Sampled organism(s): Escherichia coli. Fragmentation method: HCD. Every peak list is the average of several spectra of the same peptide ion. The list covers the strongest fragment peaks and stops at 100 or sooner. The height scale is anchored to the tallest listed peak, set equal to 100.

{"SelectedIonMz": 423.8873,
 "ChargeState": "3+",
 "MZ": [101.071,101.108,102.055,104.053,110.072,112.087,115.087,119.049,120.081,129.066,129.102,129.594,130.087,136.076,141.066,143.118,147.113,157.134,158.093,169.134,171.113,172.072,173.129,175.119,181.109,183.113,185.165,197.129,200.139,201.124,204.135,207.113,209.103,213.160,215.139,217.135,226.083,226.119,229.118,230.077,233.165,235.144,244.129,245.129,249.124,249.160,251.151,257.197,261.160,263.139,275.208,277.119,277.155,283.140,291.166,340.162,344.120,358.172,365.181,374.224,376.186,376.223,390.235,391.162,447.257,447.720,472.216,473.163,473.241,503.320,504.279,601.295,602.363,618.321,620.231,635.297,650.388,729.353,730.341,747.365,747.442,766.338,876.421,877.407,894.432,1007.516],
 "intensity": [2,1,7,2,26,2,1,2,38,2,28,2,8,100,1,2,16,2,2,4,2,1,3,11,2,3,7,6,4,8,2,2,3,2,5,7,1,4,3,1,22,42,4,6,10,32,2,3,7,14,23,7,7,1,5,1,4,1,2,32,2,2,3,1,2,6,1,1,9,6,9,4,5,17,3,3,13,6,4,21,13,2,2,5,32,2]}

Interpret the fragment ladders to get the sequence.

The precursor's neutral mass is 1268.640 Da, given m/z 423.8873 and charge 3+.

y-ion series, C-terminus onward, starting at 19.018 (water plus a proton):
y1 147.113: +128.095 = K
y2 275.208: +128.095 = K
y3 390.235: +115.027 = D
y4 447.257: +57.022 = G
y5 504.279: +57.022 = G
y6 618.321: +114.042 = N
y7 747.365: +129.044 = E
y8 894.432: +147.067 = F
y9 1007.516: +113.084 = L/I
Difference between MH+ and the last y ion: 262.13 = a gap (could be V + Y, in either order)

The b series is read from the N-terminus and starts from a proton (1.007):
b2 263.139: +262.132 = a gap (could be V + Y, in either order)
b3 376.223: +113.084 = L/I

These singly charged ions give only part of the sequence: <262.132>LFENGGDKK. Mass does not tell L from I, so L stands for either.

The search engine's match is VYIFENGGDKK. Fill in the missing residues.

The gap of 262.132 is VY, calculated 262.132.
Its calculated mass is 1268.640 Da, and the precursor gives 1268.640.

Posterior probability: 99%
Matched peaks:
* 101.108 = imm(K)
* 102.055 = imm(E)
* 120.081 = imm(F)
* 129.102 = y1-18
* 129.594 = y2-17^2
* 130.087 = y1-17
* 136.076 = imm(Y)
* 147.113 = y1
* 172.072 = int(NG)
* 230.077 = int(GGD)
* 233.165 = int(IF-28)
* 235.144 = a2
* 244.129 = y5-17^2
* 245.129 = b2-18
* 249.124 = int(FE-28)
* 249.160 = int(YI-28)
* 257.197 = y2-18
* 261.160 = int(IF)
* 263.139 = b2
* 275.208 = y2
* 277.119 = int(FE)
* 277.155 = int(YI)
* 344.120 = int(NGGD)
* 358.172 = int(GGDK)
* 365.181 = y7-18^2
* 376.223 = b3
* 390.235 = y3
* 391.162 = int(FEN)
* 447.257 = y4
* 447.720 = y8^2
* 504.279 = y5
* 601.295 = y6-17
* 618.321 = y6
* 729.353 = y7-18
* 730.341 = y7-17
* 747.365 = y7
* 876.421 = y8-18
* 877.407 = y8-17
* 894.432 = y8
* 1007.516 = y9